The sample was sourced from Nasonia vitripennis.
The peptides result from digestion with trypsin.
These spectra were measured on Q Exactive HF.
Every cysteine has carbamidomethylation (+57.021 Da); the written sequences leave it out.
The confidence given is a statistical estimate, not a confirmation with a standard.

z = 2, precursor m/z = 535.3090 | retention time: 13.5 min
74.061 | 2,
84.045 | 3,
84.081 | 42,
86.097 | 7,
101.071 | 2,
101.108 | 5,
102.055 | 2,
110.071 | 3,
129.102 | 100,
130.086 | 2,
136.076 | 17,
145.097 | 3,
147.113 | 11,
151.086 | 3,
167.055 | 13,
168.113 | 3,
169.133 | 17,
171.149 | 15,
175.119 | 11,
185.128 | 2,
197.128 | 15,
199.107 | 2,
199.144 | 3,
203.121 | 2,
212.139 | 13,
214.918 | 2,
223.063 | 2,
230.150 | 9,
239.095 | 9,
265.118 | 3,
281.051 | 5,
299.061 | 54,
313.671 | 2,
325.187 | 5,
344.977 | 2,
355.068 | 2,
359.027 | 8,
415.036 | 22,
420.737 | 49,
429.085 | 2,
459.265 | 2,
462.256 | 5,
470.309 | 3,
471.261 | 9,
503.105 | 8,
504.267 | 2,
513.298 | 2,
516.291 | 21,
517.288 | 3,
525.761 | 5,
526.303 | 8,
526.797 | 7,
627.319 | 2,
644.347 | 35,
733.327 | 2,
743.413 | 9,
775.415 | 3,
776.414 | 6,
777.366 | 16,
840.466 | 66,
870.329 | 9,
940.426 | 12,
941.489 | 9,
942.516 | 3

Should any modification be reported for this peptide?
No reportable modification.

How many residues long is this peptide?
A total of 11 residues.

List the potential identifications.
KTPVQGGGGLR
Match confidence: 0.99

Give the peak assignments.
74.061 -> imm. T, 84.045 -> imm. Q-NH3, 84.081 -> imm. K-NH3, 86.097 -> imm. L/I, 101.071 -> imm. Q, 101.108 -> a1, 175.119 -> y1, 212.139 -> b2-H2O, 230.150 -> b2, 325.187 -> int PVQ, 420.737 -> y9^2+, 459.265 -> y5, 462.256 -> y10-H2O^2+, 471.261 -> y10^2+, 516.291 -> y6, 526.303 -> parent-H2O^2+, 526.797 -> parent-NH3^2+, 627.319 -> y7-NH3, 644.347 -> y7, 743.413 -> y8, 840.466 -> y9

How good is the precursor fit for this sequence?
Compared with the calculated m/z (535.3093), the error amounts to -0.5 ppm.

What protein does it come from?
Colicin E3-like ribonuclease domain-containing protein (A0A7M7QIC8), residues 107 to 117.

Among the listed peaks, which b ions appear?
b2.

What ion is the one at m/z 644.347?
The identity of the m/z 644.347 peak is y7: the last 7 residues (QGGGGLR), charge 1+.